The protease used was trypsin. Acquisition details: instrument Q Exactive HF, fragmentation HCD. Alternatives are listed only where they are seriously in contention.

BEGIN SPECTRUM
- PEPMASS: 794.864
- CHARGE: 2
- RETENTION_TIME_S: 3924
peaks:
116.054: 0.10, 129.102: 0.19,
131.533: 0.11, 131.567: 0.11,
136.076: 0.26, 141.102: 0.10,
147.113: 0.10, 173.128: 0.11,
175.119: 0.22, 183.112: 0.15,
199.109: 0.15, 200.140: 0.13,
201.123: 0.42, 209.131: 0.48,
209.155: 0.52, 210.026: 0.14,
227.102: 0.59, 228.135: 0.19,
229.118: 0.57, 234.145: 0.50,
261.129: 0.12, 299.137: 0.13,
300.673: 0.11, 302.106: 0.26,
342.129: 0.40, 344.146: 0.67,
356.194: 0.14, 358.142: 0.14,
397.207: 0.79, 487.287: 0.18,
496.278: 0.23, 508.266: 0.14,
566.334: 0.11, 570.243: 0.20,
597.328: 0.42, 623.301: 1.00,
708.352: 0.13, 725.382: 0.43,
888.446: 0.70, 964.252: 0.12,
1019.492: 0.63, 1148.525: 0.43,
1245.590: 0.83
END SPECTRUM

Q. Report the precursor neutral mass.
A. In daltons, 1587.713, from (m/z − 1.00728) × 2.

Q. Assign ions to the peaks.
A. y1 +K at 147.113, y2 +S at 234.145, y3 +Y at 397.207, y4 +V at 496.278, y5 +T at 597.328, y6 +Q at 725.382, y7 +Y at 888.446, y8 +M at 1019.492, y9 +E at 1148.525, y10 +P at 1245.590, y10 2+ at 623.301, b2 +LD at 229.118, b3 +D at 344.146, b5 +PE at 570.243, y1-H2O at 129.102, y6-NH3 at 708.352, a2 at 201.123, internal PE-CO at 199.109, internal PE at 227.102, internal DPE at 342.129, internal PEM at 358.142, Y immonium at 136.076

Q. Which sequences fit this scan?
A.
- LDDPEMYQTVYSK (confident)

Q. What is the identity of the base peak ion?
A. The peak at m/z 623.301 comes from y10 2+, that is, the last 10 residues (PEMYQTVYSK), charge 2+.

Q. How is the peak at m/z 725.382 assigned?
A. The m/z 725.382 peak is y6, meaning the last 6 residues (QTVYSK), charge 1+.

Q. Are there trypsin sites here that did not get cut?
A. None were missed.

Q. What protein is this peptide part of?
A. S-adenosylmethionine:tRNA ribosyltransferase-isomerase (queA, A0A3Q8CAK2, Liquorilactobacillus hordei), residues 163 to 175.